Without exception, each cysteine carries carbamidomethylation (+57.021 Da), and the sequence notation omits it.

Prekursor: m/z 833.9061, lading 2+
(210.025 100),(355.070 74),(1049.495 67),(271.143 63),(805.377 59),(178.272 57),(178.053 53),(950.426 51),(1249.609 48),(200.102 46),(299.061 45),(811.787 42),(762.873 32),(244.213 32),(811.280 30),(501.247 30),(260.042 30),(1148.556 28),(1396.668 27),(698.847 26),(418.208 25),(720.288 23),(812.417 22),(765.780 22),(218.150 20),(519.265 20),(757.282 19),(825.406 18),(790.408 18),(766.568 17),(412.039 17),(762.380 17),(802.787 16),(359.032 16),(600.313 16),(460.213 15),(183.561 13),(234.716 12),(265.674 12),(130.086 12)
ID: (carb)-VGAFTVVCKDAEEAK - strong
Modified residues: carbamylation on the N-terminus
Molecular formula: C71H115N19O25S
Error: -3.3 ppm
Share of listed intensity explained: 42%
Bonds covered: 9 of 14
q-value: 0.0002
From protein: Aspartate aminotransferase, mitochondrial (Got2, P05202)
Observed mass: 1665.798 Da
Stretches of unproven order: K9-E13, A14-K15
Identified fragments: 130.086 y1-NH3+, 200.102 b2+, 218.150 y2+, 271.143 b3+, 418.208 b4+, 501.247 b5-H2O+, 519.265 b5+, 600.313 b6-H2O+, 698.847 y12++, 762.873 y14++, 790.408 y7+, 825.406 parent-NH3++, 950.426 y8+, 1049.495 y9+, 1148.556 y10+, 1249.609 y11+, 1396.668 y12+

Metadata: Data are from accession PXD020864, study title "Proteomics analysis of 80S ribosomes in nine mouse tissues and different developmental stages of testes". The specimen is from Mus musculus. Conditions of this sample: material: brain; time: adult; extract: 80S ribosome (monosome) proteins. enzyme=trypsin. MS instrument: Orbitrap Fusion Lumos | fragmentation: HCD.